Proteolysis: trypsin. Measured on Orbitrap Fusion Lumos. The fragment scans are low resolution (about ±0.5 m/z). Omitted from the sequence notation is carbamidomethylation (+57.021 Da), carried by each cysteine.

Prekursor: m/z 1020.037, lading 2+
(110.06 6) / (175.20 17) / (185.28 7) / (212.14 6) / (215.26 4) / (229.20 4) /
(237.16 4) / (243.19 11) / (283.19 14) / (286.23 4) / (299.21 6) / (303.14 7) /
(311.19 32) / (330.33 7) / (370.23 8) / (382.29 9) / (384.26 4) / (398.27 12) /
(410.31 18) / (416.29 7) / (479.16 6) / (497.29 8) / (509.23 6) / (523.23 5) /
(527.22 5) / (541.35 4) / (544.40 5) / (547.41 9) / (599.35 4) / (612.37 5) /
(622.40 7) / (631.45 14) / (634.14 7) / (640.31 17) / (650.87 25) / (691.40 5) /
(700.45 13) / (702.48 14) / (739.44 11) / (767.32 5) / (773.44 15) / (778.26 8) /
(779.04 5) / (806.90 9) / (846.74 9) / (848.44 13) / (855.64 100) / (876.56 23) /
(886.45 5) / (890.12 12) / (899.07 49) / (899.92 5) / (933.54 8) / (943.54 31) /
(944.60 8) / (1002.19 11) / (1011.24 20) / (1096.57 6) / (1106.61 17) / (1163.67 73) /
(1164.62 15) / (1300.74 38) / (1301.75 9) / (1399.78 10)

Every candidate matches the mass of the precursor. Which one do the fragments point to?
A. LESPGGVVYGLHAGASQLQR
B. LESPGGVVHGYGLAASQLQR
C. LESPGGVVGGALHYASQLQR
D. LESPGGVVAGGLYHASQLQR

(B)

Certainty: 0.99
Peak assignments: y17++ = 855.64 | y11 = 1163.67 | y18++ = 899.07 | y12 = 1300.74 | y9 = 943.54 | y12++ = 650.87 | b9 = 876.56 | prec-H2O++ = 1011.24 | y10 = 1106.61 | b7 = 640.31 | y1 = 175.20 | y7 = 773.44 | y11 iso1 = 1164.62 | y5 = 631.45 | y6 = 702.48 | a9 = 848.44 | y13++ = 700.45 | y3-H2O = 398.27 | y18-H2O++ = 890.12 | b2 = 243.19 | b8 = 739.44 | y13 = 1399.78 | y16++ = 806.90 | y12 iso1 = 1301.75 | y17-H2O++ = 846.74 | b10 = 933.54 | y9 iso1 = 944.60 | b3 = 330.33 | y2 = 303.14 | b7-H2O = 622.40 | y3 = 416.29 | immonium H = 110.06 | b11 = 1096.57 | y4 = 544.40 | b6-H2O = 523.23 | a7 = 612.37 | y8 = 886.45 | y13-H2O++ = 691.40 | a2 = 215.26 | b6 = 541.35 | y2-NH3 = 286.23